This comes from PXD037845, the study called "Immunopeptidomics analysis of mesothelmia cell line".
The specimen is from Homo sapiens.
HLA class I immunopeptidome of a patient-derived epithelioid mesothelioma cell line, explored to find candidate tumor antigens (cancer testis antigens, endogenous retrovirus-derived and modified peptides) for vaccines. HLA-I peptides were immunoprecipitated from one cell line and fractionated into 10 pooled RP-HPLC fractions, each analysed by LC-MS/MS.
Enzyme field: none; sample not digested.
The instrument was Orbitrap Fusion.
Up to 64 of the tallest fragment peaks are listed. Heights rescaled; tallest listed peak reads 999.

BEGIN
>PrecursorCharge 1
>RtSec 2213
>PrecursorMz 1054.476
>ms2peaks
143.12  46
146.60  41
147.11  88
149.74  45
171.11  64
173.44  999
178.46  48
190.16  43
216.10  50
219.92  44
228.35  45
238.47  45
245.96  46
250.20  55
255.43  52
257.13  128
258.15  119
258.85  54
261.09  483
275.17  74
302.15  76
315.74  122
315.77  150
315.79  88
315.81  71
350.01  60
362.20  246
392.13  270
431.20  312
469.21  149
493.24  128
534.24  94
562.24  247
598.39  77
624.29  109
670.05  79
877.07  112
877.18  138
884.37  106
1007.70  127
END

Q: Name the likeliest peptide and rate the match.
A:
* AVMEMMSQK [99%]

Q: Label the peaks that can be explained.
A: 431.20 (b4); 392.13 (int MEM); 562.24 (b5); 362.20 (y3); 493.24 (y4); 624.29 (y5); 884.37 (y7); 534.24 (a5); 147.11 (y1); 302.15 (b3); 275.17 (y2); 171.11 (b2); 143.12 (a2)

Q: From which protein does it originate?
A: Prefoldin subunit 5 (PFDN5, Q99471), residues 130 to 138.